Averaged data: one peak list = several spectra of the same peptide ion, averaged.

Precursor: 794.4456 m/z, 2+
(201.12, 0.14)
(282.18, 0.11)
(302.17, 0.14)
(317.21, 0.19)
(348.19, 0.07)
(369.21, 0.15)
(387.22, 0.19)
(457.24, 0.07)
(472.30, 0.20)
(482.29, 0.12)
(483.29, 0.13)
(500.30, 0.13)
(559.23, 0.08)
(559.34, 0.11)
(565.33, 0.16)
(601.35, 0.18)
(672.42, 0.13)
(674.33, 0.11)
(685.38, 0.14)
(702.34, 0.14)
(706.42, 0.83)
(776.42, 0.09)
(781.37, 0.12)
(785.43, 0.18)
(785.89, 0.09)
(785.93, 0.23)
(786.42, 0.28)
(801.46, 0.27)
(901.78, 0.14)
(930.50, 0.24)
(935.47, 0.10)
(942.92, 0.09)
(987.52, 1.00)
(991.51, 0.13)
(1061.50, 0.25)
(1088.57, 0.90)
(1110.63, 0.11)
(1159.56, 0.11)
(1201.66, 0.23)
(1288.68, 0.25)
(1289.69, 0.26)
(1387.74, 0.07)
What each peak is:
y3	317.21
y5	559.34
y6	672.42
y7	801.46
y8	930.50
y9	987.52
y10	1088.57
y11	1201.66
y12	1288.68
y13	1387.74
b2	201.12
b4	387.22
b5	500.30
b6	601.35
y8-NH3(2+)	457.24
y13-H2O(2+)	685.38
b3-H2O	282.18
b4-H2O	369.21
b5-H2O	482.29
a5	472.30
precursor-H2O(2+)	785.43
precursor-NH3(2+)	785.93
SLT internal	302.17
y12 13C	1289.69
Peptide call: LSVSLTGEELEIIGK 0.99
Mods: none
Order not fixed by the main ion series: L1-S2, E11-I12, I13-K15

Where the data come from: The analysed material came from Zea mays. Peptides were fragmented with CID.